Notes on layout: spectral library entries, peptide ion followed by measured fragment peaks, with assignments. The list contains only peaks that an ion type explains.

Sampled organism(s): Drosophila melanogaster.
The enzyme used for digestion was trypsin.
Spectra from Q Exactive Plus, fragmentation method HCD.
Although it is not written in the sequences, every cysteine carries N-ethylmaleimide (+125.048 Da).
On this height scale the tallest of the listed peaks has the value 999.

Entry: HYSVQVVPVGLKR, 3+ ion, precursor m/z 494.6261
110.072 92 imm H
136.076 36 imm Y
169.134 53 int(VP-CO)
175.119 72 y1+
197.129 26 int(VP)
273.134 18 a2+
286.697 11 y5++
301.130 51 b2+
308.148 179 b5++
335.224 314 y6++
357.682 65 b6++
384.758 37 y7++
388.162 21 b3+
414.235 16 int(SVQV)
469.219 29 b4-H2O+
473.320 107 y4+
487.230 66 b4+
572.389 65 y5+
615.289 345 b5+
652.413 24 y6-NH3+
669.441 999 y6+
696.346 37 b6-H2O+
714.358 449 b6+
768.511 45 y7+
785.435 15 a7+
813.429 59 b7+
867.577 27 y8+
Assignment confidence: high, 99%

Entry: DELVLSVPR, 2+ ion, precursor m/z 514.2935
72.082 142 imm V
84.045 39 imm E-H2O
86.097 999 imm L/I
88.040 50 a1+
102.055 45 imm E
173.129 21 int(LS-CO)
175.119 45 y1+
185.165 146 int(LV-CO)
197.129 31 int(VP)
201.124 124 int(LS)
213.160 123 int(LV)
215.139 58 int(EL-CO)
217.082 278 a2+
243.134 45 int(EL)
245.077 836 b2+
255.145 68 y2-NH3+
272.172 113 y2+
330.166 89 a3+
340.151 29 b3-H2O+
358.161 543 b3+
371.241 83 y3+
457.229 121 b4+
458.272 377 y4+
570.313 15 b5+
571.357 929 y5+
639.335 15 b6-H2O+
657.344 48 b6+
670.425 439 y6+
783.508 188 y7+
Assignment confidence: high, 99%

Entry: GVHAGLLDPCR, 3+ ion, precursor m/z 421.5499
88.040 118 imm D
110.072 117 imm H
129.102 93 a2+
143.118 42 int(GL-CO)
171.113 40 int(GL)
175.119 145 y1+
199.181 25 int(LL-CO)
201.124 52 int(LD-CO)
209.104 38 int(HA)
227.176 93 int(LL)
229.118 98 int(LD)
250.618 461 y3++
276.145 27 b3-H2O+
294.156 75 b3+
308.132 59 y4++
365.193 67 b4+
379.209 32 int(HAGL)
386.150 24 y2-NH3+
403.176 126 y2+
483.201 37 y3-NH3+
500.229 999 y3+
507.304 138 a6+
535.299 467 b6+
615.256 182 y4+
620.390 23 a7+
648.384 102 b7+
763.410 38 b8+
Assignment confidence: high, 99%

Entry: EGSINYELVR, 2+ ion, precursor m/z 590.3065
84.045 91 imm E-H2O
86.097 664 imm L/I
102.056 87 a1+
136.076 44 imm Y
169.061 86 b2-H2O+
173.129 211 int(SI-CO)
175.119 332 y1+
187.071 78 b2+
200.139 29 int(IN-CO)
201.123 75 int(SI)
228.135 71 int(IN)
250.119 29 int(NY-CO)
256.093 213 b3-H2O+
274.103 159 b3+
274.188 188 y2+
278.114 38 int(NY)
315.167 31 int(SIN)
369.177 117 b4-H2O+
387.272 243 y3+
407.156 25 int(NYE)
453.755 26 y7++
483.221 73 b5-H2O+
497.270 28 y8++
516.315 425 y4+
646.284 91 b6-H2O+
679.378 599 y5+
776.394 203 y6-NH3+
793.421 999 y6+
906.505 155 y7+
993.538 56 y8+
1050.557 34 y9+
Assignment confidence: high, 99%

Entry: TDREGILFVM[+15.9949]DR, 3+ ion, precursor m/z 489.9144
102.055 43 imm E
120.081 956 imm F
143.118 63 int(GI-CO)
171.113 33 int(GI)
175.119 218 y1+
199.181 53 int(IL-CO)
219.149 215 int(FV-CO)
227.175 34 int(IL)
233.165 156 int(LF-CO)
247.144 75 int(FV)
261.160 88 int(LF)
268.629 104 y4++
290.146 75 y2+
336.669 38 b6++
342.163 160 y5++
373.183 192 b3+
384.207 49 b7-H2O++
398.706 64 y6++
437.182 463 y3+
456.257 32 int(REGI)
458.203 32 int(DREG)
472.252 294 y4-CH4SO+
536.250 703 y4+
559.247 246 b5+
619.320 434 y5-CH4SO+
644.337 263 a6+
672.331 999 b6+
683.319 770 y5+
757.421 123 a7+
785.416 483 b7+
796.402 147 y6+
904.486 40 a8+
932.484 148 b8+
Assignment confidence: high, 99%